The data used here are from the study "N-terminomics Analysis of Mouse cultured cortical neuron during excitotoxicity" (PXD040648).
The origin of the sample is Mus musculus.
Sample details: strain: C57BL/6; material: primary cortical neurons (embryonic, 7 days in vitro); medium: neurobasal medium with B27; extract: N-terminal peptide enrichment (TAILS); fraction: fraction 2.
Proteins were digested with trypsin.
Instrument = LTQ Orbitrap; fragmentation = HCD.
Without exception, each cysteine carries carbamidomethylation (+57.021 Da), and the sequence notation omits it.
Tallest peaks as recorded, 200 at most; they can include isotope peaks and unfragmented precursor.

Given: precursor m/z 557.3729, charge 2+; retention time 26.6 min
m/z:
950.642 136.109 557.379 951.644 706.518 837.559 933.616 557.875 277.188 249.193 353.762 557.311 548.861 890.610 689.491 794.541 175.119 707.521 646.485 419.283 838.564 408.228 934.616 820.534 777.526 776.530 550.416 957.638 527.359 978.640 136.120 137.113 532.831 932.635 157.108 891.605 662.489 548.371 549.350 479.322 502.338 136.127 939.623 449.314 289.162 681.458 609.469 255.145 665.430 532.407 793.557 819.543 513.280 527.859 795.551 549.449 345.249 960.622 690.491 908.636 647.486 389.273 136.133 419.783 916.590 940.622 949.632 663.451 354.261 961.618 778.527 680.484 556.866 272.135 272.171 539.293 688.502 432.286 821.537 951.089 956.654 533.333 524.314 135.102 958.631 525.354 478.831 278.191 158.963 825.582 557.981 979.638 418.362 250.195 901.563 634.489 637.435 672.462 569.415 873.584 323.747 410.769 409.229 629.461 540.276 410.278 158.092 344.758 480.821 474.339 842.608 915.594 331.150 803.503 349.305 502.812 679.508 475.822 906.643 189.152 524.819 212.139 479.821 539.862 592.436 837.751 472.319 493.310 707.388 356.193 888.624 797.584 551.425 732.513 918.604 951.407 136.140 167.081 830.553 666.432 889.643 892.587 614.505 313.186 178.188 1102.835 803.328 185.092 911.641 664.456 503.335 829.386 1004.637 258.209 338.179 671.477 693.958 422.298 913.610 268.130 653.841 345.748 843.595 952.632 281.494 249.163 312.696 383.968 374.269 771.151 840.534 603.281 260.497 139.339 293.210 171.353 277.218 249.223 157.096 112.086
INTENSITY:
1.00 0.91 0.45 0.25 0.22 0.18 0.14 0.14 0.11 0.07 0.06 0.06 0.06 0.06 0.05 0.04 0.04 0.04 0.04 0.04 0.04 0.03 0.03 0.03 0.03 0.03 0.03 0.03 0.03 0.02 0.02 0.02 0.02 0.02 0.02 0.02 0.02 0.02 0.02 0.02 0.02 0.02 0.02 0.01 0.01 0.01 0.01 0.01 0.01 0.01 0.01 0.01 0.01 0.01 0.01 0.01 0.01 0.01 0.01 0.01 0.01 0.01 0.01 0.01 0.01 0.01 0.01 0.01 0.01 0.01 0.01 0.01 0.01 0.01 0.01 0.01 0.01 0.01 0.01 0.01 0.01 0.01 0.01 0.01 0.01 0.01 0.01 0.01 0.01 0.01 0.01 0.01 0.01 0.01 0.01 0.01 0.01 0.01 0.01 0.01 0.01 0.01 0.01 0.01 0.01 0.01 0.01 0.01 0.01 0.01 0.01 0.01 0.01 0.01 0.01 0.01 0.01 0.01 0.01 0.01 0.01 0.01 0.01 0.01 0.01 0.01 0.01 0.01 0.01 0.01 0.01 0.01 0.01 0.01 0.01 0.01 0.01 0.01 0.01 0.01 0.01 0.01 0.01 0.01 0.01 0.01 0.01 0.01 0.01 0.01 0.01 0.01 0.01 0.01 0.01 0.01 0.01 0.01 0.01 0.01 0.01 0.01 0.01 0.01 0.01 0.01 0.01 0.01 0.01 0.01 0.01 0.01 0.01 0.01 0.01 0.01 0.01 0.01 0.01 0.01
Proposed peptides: {"[Dimethyl:2H(4)]-MLMPK[Dimethyl:2H(4)]K[Dimethyl:2H(4)]NR": "90%"}
Modified residues: a deuterated dimethyl label on the N-terminus, a deuterated dimethyl label on K5 and a deuterated dimethyl label on K6
Error: -0.3 ppm
Explained intensity: 69%
Measured neutral mass: 1112.731 Da
Stretches of unproven order: none
Peak annotations: 175.119: y1, 289.162: y2, 449.314: y3, 609.469: y4, 706.518: y5, 353.762: y5^2+, 837.559: y6, 419.283: y6^2+, 950.642: y7, 475.822: y7^2+, 277.188: b2, 408.228: b3, 665.430: b5, 825.582: b6, 939.623: b7, 157.108: y1-18, 158.092: y1-17, 272.135: y2-17, 432.286: y3-17, 592.436: y4-17, 689.491: y5-17, 345.249: y5-17^2+, 820.534: y6-17, 410.769: y6-17^2+, 933.616: y7-17, 136.109: a1, 249.193: a2, 637.435: a5, 797.584: a6, 548.371: precursor-18^2+, 548.861: precursor-17^2+, 418.362: int PK[Dimethyl:2H(4)]K[Dimethyl:2H(4)], 502.338: int LMPK[Dimethyl:2H(4)], 532.407: int PK[Dimethyl:2H(4)]K[Dimethyl:2H(4)]N, 112.086: immonium R-17, 250.195: a2 13C, 278.191: b2 13C, 345.748: y5-17^2+ 13C, 354.261: y5^2+ 13C, 409.229: b3 13C, 419.783: y6^2+ 13C, 666.432: b5 13C, 690.491: y5-17 13C, 707.521: y5 13C, 821.537: y6-17 13C, 838.564: y6 13C, 934.616: y7-17 13C, 940.622: b7 13C, 951.644: y7 13C